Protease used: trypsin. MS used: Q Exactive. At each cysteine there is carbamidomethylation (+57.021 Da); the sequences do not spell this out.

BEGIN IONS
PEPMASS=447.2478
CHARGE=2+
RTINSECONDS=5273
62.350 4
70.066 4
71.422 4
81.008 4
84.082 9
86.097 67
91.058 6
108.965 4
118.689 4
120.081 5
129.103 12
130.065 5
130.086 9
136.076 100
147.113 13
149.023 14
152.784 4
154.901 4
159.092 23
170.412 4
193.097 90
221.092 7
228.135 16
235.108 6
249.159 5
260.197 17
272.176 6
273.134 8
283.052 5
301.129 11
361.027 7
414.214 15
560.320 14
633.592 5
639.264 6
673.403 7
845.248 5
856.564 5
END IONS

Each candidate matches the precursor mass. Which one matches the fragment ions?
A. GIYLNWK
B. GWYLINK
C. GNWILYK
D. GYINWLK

Answer: D

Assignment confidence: good
Fragment matches:
* 147.113 = y1 +K
* 260.197 = y2 +L
* 560.320 = y4 +NW
* 673.403 = y5 +I
* 221.092 = b2 +GY
* 129.103 = y1-H2O
* 130.086 = y1-NH3
* 193.097 = a2
* 228.135 = int. IN
* 273.134 = int. NW-CO
* 301.129 = int. NW
* 414.214 = int. INW
* 84.082 = Imm-K-NH3
* 86.097 = Imm-L/I
* 136.076 = Imm-Y
* 159.092 = Imm-W